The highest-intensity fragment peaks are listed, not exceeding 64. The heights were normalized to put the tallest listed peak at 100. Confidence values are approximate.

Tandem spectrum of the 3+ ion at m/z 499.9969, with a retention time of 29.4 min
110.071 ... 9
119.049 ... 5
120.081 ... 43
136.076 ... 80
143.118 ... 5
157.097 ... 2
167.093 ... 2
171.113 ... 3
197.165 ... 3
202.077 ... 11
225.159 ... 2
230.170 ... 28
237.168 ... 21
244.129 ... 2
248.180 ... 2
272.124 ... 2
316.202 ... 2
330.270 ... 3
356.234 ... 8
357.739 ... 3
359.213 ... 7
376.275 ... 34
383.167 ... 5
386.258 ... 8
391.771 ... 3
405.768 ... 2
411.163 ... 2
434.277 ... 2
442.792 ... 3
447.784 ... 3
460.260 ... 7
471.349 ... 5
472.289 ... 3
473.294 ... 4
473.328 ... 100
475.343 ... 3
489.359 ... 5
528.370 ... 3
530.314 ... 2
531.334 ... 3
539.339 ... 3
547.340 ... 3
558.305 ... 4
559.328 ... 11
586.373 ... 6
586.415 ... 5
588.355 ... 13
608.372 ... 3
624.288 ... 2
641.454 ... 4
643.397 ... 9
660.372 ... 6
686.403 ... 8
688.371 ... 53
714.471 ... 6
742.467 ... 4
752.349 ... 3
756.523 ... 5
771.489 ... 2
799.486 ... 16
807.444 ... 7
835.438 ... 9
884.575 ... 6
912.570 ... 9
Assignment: LK[TMT6plex]DGVGLLPK[TMT6plex] (0.99)
Mods: a TMT 6/10/11-plex tag on K2 and a TMT 6/10/11-plex tag on K10 | Calculated mass: 1496.9696 Da | Error: -0.5 ppm | Explained intensity: 41% | Precursor neutral mass: 1496.969 Da | Order not fixed by the main ion series: L1-K2
Ion assignments: 473.328 is y(2); 376.275 is y(1); 230.170 is tag ion; 237.168 is y(2)++; 799.486 is b(6); 912.570 is b(7); 643.397 is b(4); 884.575 is a(7); 586.373 is b(3); 714.471 is a(5); 586.415 is y(3); 471.349 is b(2); 756.523 is y(5); 742.467 is b(5); 447.784 is b(7)-H2O++; 530.314 is K[TMT6plex]DG internal; 771.489 is a(6); 272.124 is DGV internal

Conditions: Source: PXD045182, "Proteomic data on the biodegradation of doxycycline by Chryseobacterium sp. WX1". Sample origin: Chryseobacterium sp. P567. The sample: strain: WX1; material: cells; time: 24 h; medium: doxycycline degradation medium. Proteins were cut into peptides with trypsin. Fragmentation by HCD; spectra measured on Orbitrap Exploris 480.